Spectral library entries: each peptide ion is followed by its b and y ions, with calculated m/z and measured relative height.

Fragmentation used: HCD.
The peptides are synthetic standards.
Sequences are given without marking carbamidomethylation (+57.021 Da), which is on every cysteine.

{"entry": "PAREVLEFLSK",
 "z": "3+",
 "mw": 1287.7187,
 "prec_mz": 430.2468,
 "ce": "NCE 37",
 "ms2": {"147.1128": [38, "y(1)"],"163.1028": [4, "b(3)++"],"169.0972": [3, "b(2)"],"227.6241": [43, "b(4)++"],"234.1448": [100, "y(2)"],"277.1583": [21, "b(5)++"],"325.1983": [16, "b(3)"],"333.7003": [7, "b(6)++"],"347.2289": [28, "y(3)"],"398.2216": [11, "b(7)++"],"454.2408": [53, "b(4)"],"471.7558": [1, "b(8)++"],"494.2973": [19, "y(4)"],"553.3093": [69, "b(5)"],"596.3402": [5, "y(10)++"],"623.3399": [13, "y(5)"],"666.3933": [28, "b(6)"],"736.4240": [3, "y(6)"],"795.4359": [54, "b(7)"],"942.5043": [11, "b(8)"]}}

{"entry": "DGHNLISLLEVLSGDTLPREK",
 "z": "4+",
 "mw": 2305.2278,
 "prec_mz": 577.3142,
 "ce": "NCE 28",
 "ms2": {"147.1128": [3, "y(1)"],"325.6665": [1, "b(6)++"],"369.1825": [8, "b(7)++"],"372.2242": [1, "y(6)++"],"372.5400": [3, "y(10)+++"],"424.1575": [5, "b(4)"],"425.7245": [12, "b(8)++"],"429.7376": [1, "y(7)++"],"432.2565": [1, "y(3)"],"458.2484": [19, "y(8)++"],"482.2665": [10, "b(9)++"],"486.2717": [4, "y(13)+++"],"501.7644": [56, "y(9)++"],"529.3093": [31, "y(4)"],"537.2416": [31, "b(5)"],"546.7878": [10, "b(10)++"],"558.3064": [76, "y(10)++"],"596.3220": [3, "b(11)++"],"607.8406": [68, "y(11)++"],"642.3933": [5, "y(5)"],"650.3256": [22, "b(6)"],"672.3619": [100, "y(12)++"],"728.9039": [48, "y(13)++"],"737.3577": [29, "b(7)"],"743.4410": [12, "y(6)"],"785.4460": [6, "y(14)++"],"828.9620": [24, "y(15)++"],"850.4418": [37, "b(8)"],"858.4680": [3, "y(7)"],"915.4894": [15, "y(8)"],"963.5258": [10, "b(9)"],"1002.5214": [24, "y(9)"],"1092.5684": [12, "b(10)"],"1115.6055": [9, "y(10)"],"1191.6368": [3, "b(11)"]}}

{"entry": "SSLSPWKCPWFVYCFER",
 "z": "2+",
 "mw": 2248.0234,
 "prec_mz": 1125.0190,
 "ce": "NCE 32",
 "ms2": {"175.0713": [11, "b(2)"],"175.1190": [25, "y(1)"],"288.1554": [15, "b(3)"],"304.1616": [5, "y(2)"],"375.1874": [18, "b(4)"],"451.2299": [9, "y(3)"],"472.2402": [12, "b(5)"],"611.2606": [16, "y(4)"],"658.3195": [7, "b(6)"],"688.8264": [1, "b(11)++"],"732.3154": [5, "y(10)++"],"774.3239": [24, "y(5)"],"786.4145": [4, "b(7)"],"796.3629": [4, "y(11)++"],"873.3923": [20, "y(6)"],"889.4025": [3, "y(12)++"],"937.9289": [10, "y(13)++"],"946.4451": [21, "b(8)"],"973.4418": [3, "b(15)++"],"981.4449": [3, "y(14)++"],"1020.4608": [16, "y(7)"],"1043.4979": [2, "b(9)"],"1206.5400": [8, "y(8)"],"1303.5929": [100, "y(9)"],"1463.6235": [54, "y(10)"],"1591.7185": [15, "y(11)"],"1777.7977": [3, "y(12)"],"1874.8506": [5, "y(13)"]}}

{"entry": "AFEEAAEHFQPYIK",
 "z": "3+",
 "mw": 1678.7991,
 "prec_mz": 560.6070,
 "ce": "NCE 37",
 "ms2": {"147.1128": [89, "y(1)"],"219.1128": [80, "b(2)"],"260.1969": [63, "y(2)"],"260.6601": [1, "y(4)++"],"348.1554": [7, "b(3)"],"423.2602": [14, "y(3)"],"466.7531": [34, "y(7)++"],"477.1980": [2, "b(4)"],"520.3130": [100, "y(4)"],"548.2351": [1, "b(5)"],"566.7929": [15, "y(9)++"],"602.3115": [20, "y(10)++"],"648.3715": [8, "y(5)"],"666.8328": [10, "y(11)++"],"731.3541": [10, "y(12)++"],"767.3541": [1, "b(13)++"],"932.4988": [19, "y(7)"],"1061.5415": [9, "y(8)"],"1132.5786": [7, "y(9)"],"1332.6583": [1, "y(11)"]}}

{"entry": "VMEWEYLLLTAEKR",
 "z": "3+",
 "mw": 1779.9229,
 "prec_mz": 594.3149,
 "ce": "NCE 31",
 "ms2": {"175.1190": [40, "y(1)"],"231.1162": [56, "b(2)"],"302.6743": [8, "y(5)++"],"303.2139": [30, "y(2)"],"359.2163": [5, "y(6)++"],"360.1588": [19, "b(3)"],"415.7584": [11, "y(7)++"],"432.2565": [14, "y(3)"],"472.3004": [15, "y(8)++"],"503.2936": [30, "y(4)"],"553.8320": [38, "y(9)++"],"604.3413": [99, "y(5)"],"618.3533": [35, "y(10)++"],"711.3930": [65, "y(11)++"],"717.4254": [100, "y(6)"],"775.9143": [92, "y(12)++"],"830.5094": [89, "y(7)"],"838.3440": [6, "b(6)"],"841.4346": [47, "y(13)++"],"943.5935": [53, "y(8)"],"951.4280": [4, "b(7)"],"1106.6569": [42, "y(9)"],"1235.6995": [26, "y(10)"]}}

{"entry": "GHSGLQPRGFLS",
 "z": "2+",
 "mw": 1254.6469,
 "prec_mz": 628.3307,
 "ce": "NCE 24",
 "ms2": {"106.0499": [3, "y(1)"],"110.0706": [3, "imm H"],"195.0876": [100, "b(2)"],"219.1339": [3, "y(2)"],"282.1197": [28, "b(3)"],"339.1411": [5, "b(4)"],"417.2225": [3, "b(8)++"],"452.2252": [17, "b(5)"],"519.2674": [18, "b(10)++"],"575.8094": [70, "b(11)++"],"579.3250": [2, "y(5)"],"580.2838": [32, "b(6)"],"599.8200": [22, "y(11)++"],"676.3777": [40, "y(6)"],"804.4363": [18, "y(7)"],"917.5203": [4, "y(8)"],"974.5418": [29, "y(9)"],"1037.5276": [4, "b(10)"],"1061.5739": [69, "y(10)"]}}

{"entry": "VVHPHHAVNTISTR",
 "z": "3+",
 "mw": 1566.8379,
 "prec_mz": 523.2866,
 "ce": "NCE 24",
 "ms2": {"175.1190": [1, "y(1)"],"199.1441": [10, "b(2)"],"336.2030": [41, "b(3)"],"354.1904": [13, "b(6)++"],"363.1987": [10, "y(3)"],"389.7090": [31, "b(7)++"],"395.7245": [1, "y(7)++"],"439.2432": [24, "b(8)++"],"476.2827": [10, "y(4)"],"496.2647": [11, "b(9)++"],"499.7725": [18, "y(9)++"],"546.7885": [6, "b(10)++"],"568.3020": [16, "y(10)++"],"570.3147": [8, "b(5)"],"577.3304": [12, "y(5)"],"603.3306": [1, "b(11)++"],"616.8284": [100, "y(11)++"],"685.3578": [35, "y(12)++"],"691.3734": [35, "y(6)"],"707.3736": [5, "b(6)"],"734.8920": [4, "y(13)++"],"778.4107": [3, "b(7)"],"790.4418": [18, "y(7)"],"861.4789": [9, "y(8)"],"877.4791": [1, "b(8)"],"998.5378": [7, "y(9)"],"1135.5967": [3, "y(10)"]}}

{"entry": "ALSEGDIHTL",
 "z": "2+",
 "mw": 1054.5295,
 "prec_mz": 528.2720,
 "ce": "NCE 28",
 "ms2": {"132.1019": [2, "y(1)"],"185.1284": [76, "b(2)"],"233.1496": [6, "y(2)"],"272.1605": [15, "b(3)"],"370.2085": [32, "y(3)"],"401.2031": [2, "b(4)"],"436.2114": [14, "y(8)++"],"462.7247": [2, "b(9)++"],"483.2926": [16, "y(4)"],"492.7535": [5, "y(9)++"],"598.3195": [5, "y(5)"],"655.3409": [43, "y(6)"],"784.3835": [17, "y(7)"],"871.4156": [100, "y(8)"],"984.4996": [1, "y(9)"]}}

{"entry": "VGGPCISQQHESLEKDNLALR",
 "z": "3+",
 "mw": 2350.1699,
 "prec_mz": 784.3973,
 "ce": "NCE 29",
 "ms2": {"157.0972": [8, "b(2)"],"175.1190": [8, "y(1)"],"214.1186": [6, "b(3)"],"288.2030": [2, "y(2)"],"311.1714": [1, "b(4)"],"359.2401": [4, "y(3)"],"415.2481": [4, "y(7)++"],"471.2020": [5, "b(5)"],"472.3242": [2, "y(4)"],"479.7694": [1, "y(8)++"],"536.3115": [2, "y(9)++"],"579.8275": [7, "y(10)++"],"584.2861": [6, "b(6)"],"586.3671": [15, "y(5)"],"597.2720": [1, "b(11)++"],"644.3488": [6, "y(11)++"],"701.3940": [14, "y(6)"],"712.8782": [19, "y(12)++"],"776.9075": [9, "y(13)++"],"829.4890": [11, "y(7)"],"840.9368": [9, "y(14)++"],"884.4528": [100, "y(15)++"],"940.9949": [37, "y(16)++"],"958.5316": [10, "y(8)"],"1021.0102": [21, "y(17)++"],"1069.5366": [8, "y(18)++"],"1071.6157": [4, "y(9)"],"1089.0364": [1, "b(20)++"],"1098.0474": [6, "y(19)++"],"1126.5580": [17, "y(20)++"],"1158.6477": [11, "y(10)"],"1287.6903": [5, "y(11)"],"1424.7493": [4, "y(12)"],"1552.8077": [1, "y(13)"]}}